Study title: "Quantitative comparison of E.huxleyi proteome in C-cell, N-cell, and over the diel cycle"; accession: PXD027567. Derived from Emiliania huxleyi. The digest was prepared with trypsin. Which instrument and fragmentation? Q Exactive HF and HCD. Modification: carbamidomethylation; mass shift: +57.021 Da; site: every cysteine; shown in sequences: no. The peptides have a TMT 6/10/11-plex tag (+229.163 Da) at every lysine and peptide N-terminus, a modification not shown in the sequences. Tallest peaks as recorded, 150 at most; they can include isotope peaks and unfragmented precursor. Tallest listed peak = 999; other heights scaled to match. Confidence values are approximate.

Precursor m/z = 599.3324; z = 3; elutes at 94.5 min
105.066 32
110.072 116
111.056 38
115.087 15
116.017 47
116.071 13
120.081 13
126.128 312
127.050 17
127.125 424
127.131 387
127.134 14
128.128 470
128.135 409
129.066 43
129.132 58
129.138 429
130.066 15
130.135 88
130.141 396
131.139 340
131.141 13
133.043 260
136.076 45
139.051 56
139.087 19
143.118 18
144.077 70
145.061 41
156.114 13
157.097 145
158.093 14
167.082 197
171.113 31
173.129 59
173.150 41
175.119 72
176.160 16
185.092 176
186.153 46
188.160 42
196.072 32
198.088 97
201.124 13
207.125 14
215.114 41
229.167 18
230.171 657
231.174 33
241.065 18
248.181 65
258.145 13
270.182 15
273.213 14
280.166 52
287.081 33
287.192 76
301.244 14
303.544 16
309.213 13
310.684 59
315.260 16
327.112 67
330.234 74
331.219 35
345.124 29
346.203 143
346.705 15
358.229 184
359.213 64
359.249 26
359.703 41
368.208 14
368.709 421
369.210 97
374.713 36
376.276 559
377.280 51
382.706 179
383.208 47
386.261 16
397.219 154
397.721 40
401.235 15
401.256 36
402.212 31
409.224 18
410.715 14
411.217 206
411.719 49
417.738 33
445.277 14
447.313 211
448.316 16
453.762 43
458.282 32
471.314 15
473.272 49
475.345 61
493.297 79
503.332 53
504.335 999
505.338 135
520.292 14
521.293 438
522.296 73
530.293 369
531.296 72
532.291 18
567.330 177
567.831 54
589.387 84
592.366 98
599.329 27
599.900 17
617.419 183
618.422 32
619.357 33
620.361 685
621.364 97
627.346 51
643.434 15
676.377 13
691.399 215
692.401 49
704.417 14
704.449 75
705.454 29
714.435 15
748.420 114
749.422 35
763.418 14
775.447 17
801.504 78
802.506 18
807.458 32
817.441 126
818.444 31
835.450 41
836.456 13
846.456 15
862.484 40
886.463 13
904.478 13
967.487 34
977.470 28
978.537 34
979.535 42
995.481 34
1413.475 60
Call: GAYVAGSCPSIGAK (99%)
Mods: only the fixed ones
Formula: C73[13C]8H132N18[15N]2O23S
Neutral mass: 1794.975 Da
Assigned peaks:
y1	376.28
y2	447.31
y3	504.34
y4	617.42
y4++	309.21
y5	704.45
y6	801.50
y6++	401.26
b1	287.19
b2	358.23
b3	521.29
b4	620.36
b5	691.40
b6	748.42
b7	835.45
b8	995.48
y1-NH3	359.25
b7-H2O	817.44
b8-H2O	977.47
a2	330.23
a3	493.30
a4	592.37
a7	807.46
a8	967.49
prec+++	599.33
GS-H2O internal	127.05
AG internal	129.07
VA-CO internal	143.12
GS internal	145.06
PS-CO internal	157.10
PS-H2O internal	167.08
VA internal	171.11
SI-CO internal	173.13
PS internal	185.09
SI internal	201.12
SIG internal	258.15
SCP-H2O internal	327.11
SCP internal	345.12
immonium C(cam)	133.04
immonium Y	136.08
intact tag	230.17
tag reporter	126.13
tag reporter	127.13
tag reporter	127.13
tag reporter	127.13
tag reporter	128.13
tag reporter	128.14
tag reporter	129.13
tag reporter	129.14
tag reporter	130.14
tag reporter	130.14
tag reporter	131.14
tag reporter	131.14
intact tag isotope	231.17
y1 isotope	377.28
y2 isotope	448.32
y3 isotope	505.34
b3 isotope	522.30
y4 isotope	618.42
b4 isotope	621.36
b5 isotope	692.40
y5 isotope	705.45
b6 isotope	749.42
y6 isotope	802.51
b7-H2O isotope	818.44
b7 isotope	836.46